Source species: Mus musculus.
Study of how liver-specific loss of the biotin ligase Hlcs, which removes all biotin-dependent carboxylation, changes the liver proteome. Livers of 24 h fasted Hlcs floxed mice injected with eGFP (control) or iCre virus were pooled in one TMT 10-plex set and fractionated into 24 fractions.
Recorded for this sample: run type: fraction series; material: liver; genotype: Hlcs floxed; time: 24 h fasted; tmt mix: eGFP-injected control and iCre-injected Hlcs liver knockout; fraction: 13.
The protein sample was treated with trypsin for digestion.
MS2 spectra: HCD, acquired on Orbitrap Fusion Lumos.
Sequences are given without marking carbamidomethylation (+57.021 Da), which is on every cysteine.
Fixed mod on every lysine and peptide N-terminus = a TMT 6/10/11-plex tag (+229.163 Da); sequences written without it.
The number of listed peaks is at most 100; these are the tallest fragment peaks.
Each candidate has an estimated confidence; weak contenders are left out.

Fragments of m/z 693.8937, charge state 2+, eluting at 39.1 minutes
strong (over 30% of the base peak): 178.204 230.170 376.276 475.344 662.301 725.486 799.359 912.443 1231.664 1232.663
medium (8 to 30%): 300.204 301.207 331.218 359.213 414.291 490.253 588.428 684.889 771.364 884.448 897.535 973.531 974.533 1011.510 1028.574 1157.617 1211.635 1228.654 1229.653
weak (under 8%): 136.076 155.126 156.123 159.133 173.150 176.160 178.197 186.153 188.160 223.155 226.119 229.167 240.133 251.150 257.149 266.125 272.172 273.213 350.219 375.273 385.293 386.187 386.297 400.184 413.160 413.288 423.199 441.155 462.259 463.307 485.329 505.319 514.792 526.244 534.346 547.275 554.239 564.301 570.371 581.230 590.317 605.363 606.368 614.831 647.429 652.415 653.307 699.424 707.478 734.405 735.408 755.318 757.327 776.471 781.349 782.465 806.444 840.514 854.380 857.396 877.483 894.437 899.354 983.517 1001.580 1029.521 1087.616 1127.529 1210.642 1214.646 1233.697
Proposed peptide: EMGDHLVK
Estimated probability: 0.99
Mods: only the fixed ones
Molecular formula: C55[13C]8H105N13[15N]2O17S
Calculated mass: 1385.7743 Da
Precursor mass error: -1.0 ppm
From protein: 4-hydroxyphenylpyruvate dioxygenase (Hpd, P49429)
Position in protein: 81-88
Organism: Mus musculus
Neutral mass: 1385.773 Da
Residues whose order the peaks leave open: none
Labelled peaks:
| m/z | ion |
|---|---|
| 223.155 | int HL-CO |
| 230.170 | intact tag |
| 251.150 | int HL |
| 331.218 | a1+ |
| 350.219 | int HLV |
| 359.213 | b1+ |
| 376.276 | y1+ |
| 400.184 | b5++ |
| 423.199 | int GDHL |
| 441.155 | int MGDH |
| 462.259 | a2+ |
| 475.344 | y2+ |
| 490.253 | b2+ |
| 514.792 | y7++ |
| 547.275 | b3+ |
| 588.428 | y3+ |
| 662.301 | b4+ |
| 684.889 | parent-H2O++ |
| 707.478 | y4-H2O+ |
| 725.486 | y4+ |
| 771.364 | a5+ |
| 781.349 | b5-H2O+ |
| 799.359 | b5+ |
| 840.514 | y5+ |
| 884.448 | a6+ |
| 894.437 | b6-H2O+ |
| 897.535 | y6+ |
| 912.443 | b6+ |
| 983.517 | a7+ |
| 1011.510 | b7+ |
| 1028.574 | y7+ |
Likely interfering peptide: ALPAAETEK, 2+, precursor 694.41. Ions: b2+ 414.291, y2+ 505.319, y3+ 606.368, y4+ 735.408, b6+ 782.465, y5+ 806.444, y6+ 877.483, y7+ 974.533, y8+ 1087.616